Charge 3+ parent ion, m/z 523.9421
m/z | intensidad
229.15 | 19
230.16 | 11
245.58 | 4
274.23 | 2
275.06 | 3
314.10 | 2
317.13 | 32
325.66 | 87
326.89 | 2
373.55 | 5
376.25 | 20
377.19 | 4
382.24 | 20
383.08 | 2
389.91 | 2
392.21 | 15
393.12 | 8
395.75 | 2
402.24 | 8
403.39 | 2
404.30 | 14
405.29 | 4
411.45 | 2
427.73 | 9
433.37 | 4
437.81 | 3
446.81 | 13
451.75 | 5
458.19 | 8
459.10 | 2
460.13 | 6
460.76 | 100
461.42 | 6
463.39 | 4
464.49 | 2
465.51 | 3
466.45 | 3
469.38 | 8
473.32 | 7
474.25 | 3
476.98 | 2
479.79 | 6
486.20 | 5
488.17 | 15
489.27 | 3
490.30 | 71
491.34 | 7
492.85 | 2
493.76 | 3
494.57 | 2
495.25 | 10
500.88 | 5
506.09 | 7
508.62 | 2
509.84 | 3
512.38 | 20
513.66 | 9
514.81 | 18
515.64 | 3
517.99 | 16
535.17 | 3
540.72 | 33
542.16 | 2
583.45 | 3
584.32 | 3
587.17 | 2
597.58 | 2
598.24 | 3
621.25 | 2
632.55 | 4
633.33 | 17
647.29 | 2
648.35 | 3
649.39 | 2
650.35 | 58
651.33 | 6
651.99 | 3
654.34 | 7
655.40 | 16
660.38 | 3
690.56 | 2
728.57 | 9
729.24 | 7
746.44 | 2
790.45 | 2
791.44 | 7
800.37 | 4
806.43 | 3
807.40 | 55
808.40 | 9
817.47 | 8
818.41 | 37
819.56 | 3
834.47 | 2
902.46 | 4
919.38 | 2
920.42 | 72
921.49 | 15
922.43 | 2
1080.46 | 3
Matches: {"(+229.16)-FEDWLC(+57.02)NK(+229.16)": 0.99}
Elemental formula: C66[13C]8H110N14[15N]2O19S | Calculated monoisotopic mass: 1568.8063 Da | Precursor error: -1.2 ppm | Explained intensity: 59% | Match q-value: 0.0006 | Measured neutral mass: 1568.804 Da | Residues the ladder does not order: F1-D3
Assignments:
325.66  y3++
376.25  y1+
382.24  y4++
404.30  b4++
460.76  b5++
473.32  y2-NH3+
474.25  y2-NH3+ isotope
488.17  b2-H2O+
489.27  b2-H2O+ isotope
490.30  y2+
491.34  y2+ isotope
517.99  parent-H2O+++
540.72  b6++
621.25  b3+
633.33  y3-NH3+
650.35  y3+
651.33  y3+ isotope
807.40  b4+
808.40  b4+ isotope
902.46  b5-H2O+
920.42  b5+
921.49  b5+ isotope
1080.46  b6+

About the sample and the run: The sample under study is from Homo sapiens. The sample: fraction: 18. Peptides were produced with trypsin as the protease. Instrument: Orbitrap Fusion Lumos (fragmentation by CID). Fragment tolerance: 0.5 m/z.